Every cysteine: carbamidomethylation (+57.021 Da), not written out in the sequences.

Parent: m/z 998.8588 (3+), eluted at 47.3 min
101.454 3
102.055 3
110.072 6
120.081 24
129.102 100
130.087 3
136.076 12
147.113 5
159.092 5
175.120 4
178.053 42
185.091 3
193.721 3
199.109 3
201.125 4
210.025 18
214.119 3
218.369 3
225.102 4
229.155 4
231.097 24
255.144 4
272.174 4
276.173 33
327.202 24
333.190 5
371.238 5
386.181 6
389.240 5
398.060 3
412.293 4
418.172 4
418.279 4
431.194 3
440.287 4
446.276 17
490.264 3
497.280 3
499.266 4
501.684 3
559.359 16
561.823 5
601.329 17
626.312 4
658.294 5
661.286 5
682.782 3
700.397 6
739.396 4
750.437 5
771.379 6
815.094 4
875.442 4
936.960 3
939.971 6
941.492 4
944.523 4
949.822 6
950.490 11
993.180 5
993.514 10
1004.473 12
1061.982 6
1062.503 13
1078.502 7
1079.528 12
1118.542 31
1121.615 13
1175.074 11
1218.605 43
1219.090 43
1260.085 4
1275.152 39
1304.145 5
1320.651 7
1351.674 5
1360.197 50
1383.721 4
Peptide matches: {"FKGIISILDEECLRPGEATDLTFLEK": "99%"}
Mods: only the fixed ones; Chemical formula: C134H216N32O43S; Precursor error: +4.2 ppm; Protein: Unconventional myosin-Ic (MYO1C, O00159); Protein positions: 487-512
Identified fragments: 129.102 y_1-H2O, 1360.197 b_24(2+), 1218.605 y_21(2+), 1275.152 y_22(2+), 276.173 b_2, 1118.542 y_19(2+), 120.081 imm F, 446.276 b_4, 559.359 b_5, 1004.473 y_17(2+), 1175.074 y_20(2+), 993.514 parent-NH3(3+) 13C, 1320.651 y_12, 1061.982 y_18(2+), 939.971 y_16(2+), 333.190 b_3, 1351.674 b_24-NH3(2+), 750.437 y_6, 389.240 y_3, 147.113 y_1, 371.238 b_7-H2O(2+), 993.180 parent-NH3(3+), 875.442 y_15(2+), 418.279 a_4, 412.293 int(KGII), 102.055 imm E, 130.087 y_1-NH3

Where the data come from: Organism(s): Homo sapiens. The sample: strain: HUVEC; material: endothelial cell lysate immunoprecipitate; treatment: untreated; time: 0 min; method: nanoLC-MS/MS Q Exactive, label-free DDA. Peptides were produced with trypsin as the protease. The method of fragmentation was HCD.